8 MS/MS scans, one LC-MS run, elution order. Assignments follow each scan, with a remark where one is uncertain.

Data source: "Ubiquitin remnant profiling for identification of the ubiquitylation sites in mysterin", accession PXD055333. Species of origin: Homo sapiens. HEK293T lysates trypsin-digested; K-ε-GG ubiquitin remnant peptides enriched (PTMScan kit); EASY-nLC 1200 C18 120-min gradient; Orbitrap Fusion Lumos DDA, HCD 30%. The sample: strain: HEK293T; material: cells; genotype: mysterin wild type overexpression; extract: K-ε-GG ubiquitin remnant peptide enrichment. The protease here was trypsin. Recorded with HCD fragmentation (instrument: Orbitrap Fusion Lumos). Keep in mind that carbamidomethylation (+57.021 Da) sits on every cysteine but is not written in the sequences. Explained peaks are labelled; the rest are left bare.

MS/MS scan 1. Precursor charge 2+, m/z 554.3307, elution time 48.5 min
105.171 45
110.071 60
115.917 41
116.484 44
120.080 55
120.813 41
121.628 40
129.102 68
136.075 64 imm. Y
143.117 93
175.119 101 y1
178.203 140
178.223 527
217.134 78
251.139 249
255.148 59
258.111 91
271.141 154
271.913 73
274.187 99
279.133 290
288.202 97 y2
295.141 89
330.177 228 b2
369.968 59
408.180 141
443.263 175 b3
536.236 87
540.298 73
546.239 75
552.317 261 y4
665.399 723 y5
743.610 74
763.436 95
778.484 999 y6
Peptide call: SK[+114.0429]IITYIR
Posterior probability: 99%
Mods: a diglycine remnant of ubiquitin on K2; Cleavages seen: 5 of 7; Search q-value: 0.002

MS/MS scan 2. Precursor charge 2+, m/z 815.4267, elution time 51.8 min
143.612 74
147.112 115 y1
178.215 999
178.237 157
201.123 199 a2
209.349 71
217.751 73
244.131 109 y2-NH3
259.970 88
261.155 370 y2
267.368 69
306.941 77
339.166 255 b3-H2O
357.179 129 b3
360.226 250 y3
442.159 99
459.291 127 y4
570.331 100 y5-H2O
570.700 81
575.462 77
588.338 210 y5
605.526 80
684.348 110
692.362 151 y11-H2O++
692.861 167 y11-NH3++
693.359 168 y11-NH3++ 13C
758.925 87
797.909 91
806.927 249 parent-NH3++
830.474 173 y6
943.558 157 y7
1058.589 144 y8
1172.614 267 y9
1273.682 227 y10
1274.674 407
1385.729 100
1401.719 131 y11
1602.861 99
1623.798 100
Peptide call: EVQTNDLK[+114.0429]EVVNK
Posterior probability: 99%
Mods: a diglycine remnant of ubiquitin on K8; Cleavages seen: 11 of 12; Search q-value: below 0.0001

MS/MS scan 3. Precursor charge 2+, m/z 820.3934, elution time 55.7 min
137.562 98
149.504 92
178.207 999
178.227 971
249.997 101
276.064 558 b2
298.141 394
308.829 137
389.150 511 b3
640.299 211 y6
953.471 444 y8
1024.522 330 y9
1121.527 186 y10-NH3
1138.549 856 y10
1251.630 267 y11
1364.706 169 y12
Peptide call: DCLINAAK[+114.0429]TSMSSK
Posterior probability: 90%
Mods: a diglycine remnant of ubiquitin on K8; Cleavages seen: 6 of 13; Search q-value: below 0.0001

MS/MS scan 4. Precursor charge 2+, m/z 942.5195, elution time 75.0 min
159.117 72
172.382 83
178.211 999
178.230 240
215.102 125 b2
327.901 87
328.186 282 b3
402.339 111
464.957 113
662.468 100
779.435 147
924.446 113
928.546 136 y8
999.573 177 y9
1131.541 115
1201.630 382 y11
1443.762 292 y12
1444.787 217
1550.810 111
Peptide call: DVIIK[+114.0429]SDAPDTLLLEK
Posterior probability: 90%
Mods: a diglycine remnant of ubiquitin on K5; Cleavages seen: 6 of 15; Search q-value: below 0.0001

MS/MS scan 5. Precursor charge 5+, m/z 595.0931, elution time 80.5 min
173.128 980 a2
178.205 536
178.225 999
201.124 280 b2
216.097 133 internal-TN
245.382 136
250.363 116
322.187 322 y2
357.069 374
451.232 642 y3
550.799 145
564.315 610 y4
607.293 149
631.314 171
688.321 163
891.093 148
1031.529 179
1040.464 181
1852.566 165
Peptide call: SLTNDWEDHLAVK[+114.0429]HFSVEGQLEFR
Posterior probability: 60%

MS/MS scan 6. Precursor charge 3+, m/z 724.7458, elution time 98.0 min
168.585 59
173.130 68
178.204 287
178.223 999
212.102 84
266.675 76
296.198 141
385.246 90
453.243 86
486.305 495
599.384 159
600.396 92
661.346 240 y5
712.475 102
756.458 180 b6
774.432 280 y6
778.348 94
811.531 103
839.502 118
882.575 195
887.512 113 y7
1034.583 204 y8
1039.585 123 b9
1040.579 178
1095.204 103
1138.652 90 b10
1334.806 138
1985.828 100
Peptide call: VK[+114.0429]SILTPEGVFILNLVCR
Posterior probability: 90%
Mods: a diglycine remnant of ubiquitin on K2; Cleavages seen: 6 of 17; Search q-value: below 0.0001

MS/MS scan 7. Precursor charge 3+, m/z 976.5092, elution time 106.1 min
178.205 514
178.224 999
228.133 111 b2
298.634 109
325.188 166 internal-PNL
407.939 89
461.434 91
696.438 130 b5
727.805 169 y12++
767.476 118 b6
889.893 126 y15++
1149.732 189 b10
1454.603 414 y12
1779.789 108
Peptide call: LNILK[+114.0429]ALGIVPNLPCTDNVAFDMER
Posterior probability: 60%

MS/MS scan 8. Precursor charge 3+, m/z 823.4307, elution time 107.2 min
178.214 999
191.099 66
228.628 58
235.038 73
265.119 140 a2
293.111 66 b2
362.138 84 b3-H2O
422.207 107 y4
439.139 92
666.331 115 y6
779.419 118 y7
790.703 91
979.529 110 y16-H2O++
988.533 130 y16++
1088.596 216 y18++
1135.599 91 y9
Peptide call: EYSLEEVKELLNK[+114.0429]LMLMSGK
Posterior probability: 80%
Alternative assignments: EYSLEEVK[+114.0429]ELLNKLMLMSGK 5%